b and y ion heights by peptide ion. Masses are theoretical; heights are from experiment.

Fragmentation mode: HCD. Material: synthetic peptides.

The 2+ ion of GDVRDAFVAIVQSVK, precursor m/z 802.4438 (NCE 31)
m=716.420 i=100 = y13²⁺
m=1044.547 i=16 = b10
m=147.113 i=14 = y1
m=931.463 i=13 = b9
m=1143.616 i=11 = b11
m=333.213 i=10 = y3
m=522.777 i=10 = b10²⁺
m=461.272 i=7 = y4
m=466.235 i=7 = b9²⁺
m=560.340 i=7 = y5
m=246.181 i=5 = y2
m=773.933 i=5 = y14²⁺
m=860.426 i=5 = b8
m=572.311 i=4 = b11²⁺
m=1271.674 i=4 = b12
m=666.885 i=3 = y12²⁺
m=1176.662 i=3 = y11
m=1358.706 i=3 = b13
m=1457.775 i=3 = b14
m=673.424 i=2 = y6
m=744.461 i=2 = y7

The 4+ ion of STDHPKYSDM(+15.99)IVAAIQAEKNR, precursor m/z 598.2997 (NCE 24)
m=550.315 i=100 = y10²⁺
m=650.675 i=75 = y17³⁺
m=500.780 i=50 = y9²⁺
m=606.857 i=25 = y11²⁺
m=617.337 i=25 = y5
m=766.856 i=25 = b14²⁺

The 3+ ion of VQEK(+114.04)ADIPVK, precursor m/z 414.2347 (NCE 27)
m=343.234 i=100 = y3
m=228.134 i=31 = b2
m=456.318 i=31 = y4
m=642.382 i=29 = y6
m=147.113 i=27 = y1
m=571.345 i=25 = y5
m=785.379 i=11 = b6
m=246.181 i=10 = y2
m=172.121 i=8 = y3²⁺
m=357.177 i=8 = b3
m=442.764 i=6 = y7²⁺
m=507.285 i=5 = y8²⁺
m=300.161 i=4 = b4²⁺
m=393.193 i=4 = b6²⁺
m=599.315 i=3 = b4
m=884.520 i=2 = y7
m=898.463 i=2 = b7
m=228.663 i=1 = y4²⁺
m=335.680 i=1 = b5²⁺

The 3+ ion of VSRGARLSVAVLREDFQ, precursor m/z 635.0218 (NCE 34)
m=147.076 i=100 = y1
m=977.505 i=60 = y8
m=314.188 i=40 = b6²⁺
m=548.833 i=40 = b11²⁺
m=780.928 i=40 = y14²⁺
m=906.468 i=40 = y7
m=499.299 i=20 = b10²⁺
m=605.375 i=20 = b12²⁺
m=807.400 i=20 = y6

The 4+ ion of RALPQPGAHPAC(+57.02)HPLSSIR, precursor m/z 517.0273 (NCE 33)
m=569.295 i=100 = y10²⁺
m=672.404 i=100 = y6
m=336.706 i=93 = y6²⁺
m=750.380 i=93 = y14²⁺
m=341.230 i=89 = b3
m=462.267 i=89 = y4
m=566.341 i=70 = b5
m=628.819 i=70 = b12²⁺
m=575.351 i=52 = y5
m=500.589 i=44 = y14³⁺
m=791.452 i=44 = b8
m=697.349 i=41 = b13²⁺
m=1137.583 i=41 = y10
m=175.119 i=30 = y1
m=548.804 i=26 = b11²⁺
m=464.759 i=22 = b9²⁺
m=928.511 i=22 = b9
m=485.250 i=19 = y8²⁺
m=637.825 i=19 = y11²⁺
m=701.854 i=19 = y13²⁺
m=720.415 i=15 = b7
m=283.674 i=11 = b5²⁺
m=375.235 i=11 = y3
m=405.235 i=11 = y7²⁺
m=425.552 i=11 = y11³⁺
m=520.769 i=11 = y9²⁺
m=288.203 i=7 = y2
m=360.711 i=7 = b7²⁺
m=809.463 i=7 = y7
m=969.493 i=7 = y8
m=1040.531 i=7 = y9

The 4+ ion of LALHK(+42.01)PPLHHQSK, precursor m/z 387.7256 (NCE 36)
m=499.262 i=100 = y4
m=472.259 i=97 = y8²⁺
m=943.511 i=88 = y8
m=846.458 i=80 = y7
m=636.321 i=72 = y5
m=147.113 i=71 = y1
m=423.733 i=39 = y7²⁺
m=234.145 i=37 = y2
m=362.203 i=37 = y3
m=185.128 i=33 = b2
m=417.563 i=29 = y10³⁺
m=318.664 i=25 = y5²⁺
m=557.312 i=22 = y9²⁺
m=250.135 i=21 = y4²⁺
m=749.405 i=18 = y6
m=435.271 i=7 = b4
m=351.719 i=6 = b6²⁺

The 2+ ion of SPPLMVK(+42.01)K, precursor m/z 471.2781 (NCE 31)
m=757.464 i=100 = y6
m=427.762 i=41 = y7²⁺
m=185.092 i=31 = b2
m=317.218 i=27 = y2
m=547.327 i=21 = y4
m=379.236 i=20 = y6²⁺
m=660.411 i=15 = y5
m=416.287 i=14 = y3
m=147.113 i=4 = y1
m=282.145 i=4 = b3

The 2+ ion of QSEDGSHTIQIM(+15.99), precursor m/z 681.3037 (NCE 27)
m=166.053 i=100 = y1
m=279.137 i=77 = y2
m=1083.470 i=31 = b10
m=542.239 i=20 = b10²⁺
m=955.412 i=20 = b9
m=1196.554 i=19 = b11
m=407.196 i=15 = y3
m=1146.510 i=11 = y10
m=216.098 i=10 = b2
m=1017.467 i=9 = y9
m=842.328 i=7 = b8
m=902.440 i=7 = y8
m=1233.542 i=7 = y11
m=598.781 i=4 = b11²⁺
m=741.280 i=4 = b7
m=758.387 i=4 = y6
m=345.140 i=3 = b3
m=478.209 i=3 = b9²⁺
m=520.280 i=3 = y4
m=845.419 i=3 = y7
m=460.167 i=2 = b4
m=621.328 i=2 = y5

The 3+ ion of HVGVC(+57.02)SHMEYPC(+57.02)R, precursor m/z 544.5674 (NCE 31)
m=698.284 i=100 = y11²⁺
m=747.818 i=52 = y12²⁺
m=237.135 i=42 = b2
m=855.349 i=42 = y6
m=724.308 i=35 = y5
m=595.266 i=34 = y4
m=389.177 i=31 = b7²⁺
m=432.202 i=24 = y3
m=519.218 i=17 = b9²⁺
m=620.239 i=17 = y9²⁺
m=1079.440 i=12 = y8
m=640.287 i=11 = b6
m=992.408 i=11 = y7
m=496.707 i=9 = y7²⁺
m=175.119 i=8 = y1
m=669.773 i=7 = y10²⁺
m=777.346 i=7 = b7
m=454.697 i=4 = b8²⁺
m=540.224 i=4 = y8²⁺
m=1239.470 i=4 = y9
m=277.131 i=3 = b5²⁺
m=335.150 i=2 = y2
m=600.750 i=2 = b10²⁺

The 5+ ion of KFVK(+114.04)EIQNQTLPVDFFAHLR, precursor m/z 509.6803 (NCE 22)
m=551.296 i=100 = y9²⁺
m=665.859 i=36 = b10²⁺
m=367.866 i=23 = y9³⁺
m=905.463 i=8 = y7
m=444.242 i=7 = b10³⁺
m=615.336 i=7 = b9²⁺
m=453.235 i=5 = y7²⁺
m=607.838 i=5 = y10²⁺
m=643.367 i=5 = y5
m=722.391 i=5 = y12²⁺
m=502.769 i=4 = y8²⁺
m=375.239 i=3 = b3
m=496.299 i=3 = y4
m=658.362 i=3 = y11²⁺
m=425.262 i=2 = y3
m=494.285 i=2 = b7²⁺
m=746.420 i=2 = b5
m=790.436 i=2 = y6
m=1004.531 i=2 = y8
m=373.713 i=1 = b5²⁺
m=410.559 i=1 = b9³⁺
m=430.255 i=1 = b6²⁺
m=859.504 i=1 = b6
m=987.562 i=1 = b7